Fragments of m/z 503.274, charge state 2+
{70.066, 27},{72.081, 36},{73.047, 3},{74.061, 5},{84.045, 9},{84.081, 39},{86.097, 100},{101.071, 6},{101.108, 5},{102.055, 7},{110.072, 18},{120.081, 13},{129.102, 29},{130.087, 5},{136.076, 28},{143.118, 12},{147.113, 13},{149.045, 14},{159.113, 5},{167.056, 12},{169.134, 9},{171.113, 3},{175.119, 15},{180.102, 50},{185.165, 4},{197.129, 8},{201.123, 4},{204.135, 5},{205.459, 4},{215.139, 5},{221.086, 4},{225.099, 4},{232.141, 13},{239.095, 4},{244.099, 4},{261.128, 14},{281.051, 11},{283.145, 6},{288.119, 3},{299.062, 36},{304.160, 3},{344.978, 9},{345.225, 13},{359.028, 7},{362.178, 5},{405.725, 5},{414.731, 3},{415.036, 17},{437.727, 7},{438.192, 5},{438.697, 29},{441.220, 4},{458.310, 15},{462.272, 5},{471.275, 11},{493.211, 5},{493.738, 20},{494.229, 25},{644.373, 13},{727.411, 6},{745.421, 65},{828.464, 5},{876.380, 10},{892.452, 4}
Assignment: LM(+15.99)TE(+57.02)ILGR
Probability: 0.90
Modifications: oxidation on M2 and carbamidomethylation on E4 | Calculated monoisotopic mass: 1004.5325 Da | Matched intensity: 34% | Backbone bonds with an ion: 7 of 7 | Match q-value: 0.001 | Protein: Cleavage and polyadenylation specificity factor subunit 5 (NUDT21, O43809) | Position in protein: 124-131 | Organism: Homo sapiens
Marked peaks:
175.119 → y1
232.141 → y2
345.225 → y3
458.310 → y4
644.373 → y5
745.421 → y6
892.452 → y7
261.128 → b2
362.178 → b3
727.411 → y6-H2O
828.464 → y7-CH4SO
437.727 → y7-H2O++
197.129 → b2-CH4SO
471.275 → prec-CH4SO++
74.061 → imm. T
86.097 → imm. L/I

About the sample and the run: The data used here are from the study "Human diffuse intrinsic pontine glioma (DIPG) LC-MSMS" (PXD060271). The sample was taken from Homo sapiens. Enzyme used for proteolysis: trypsin. Setup: Q Exactive HF, HCD.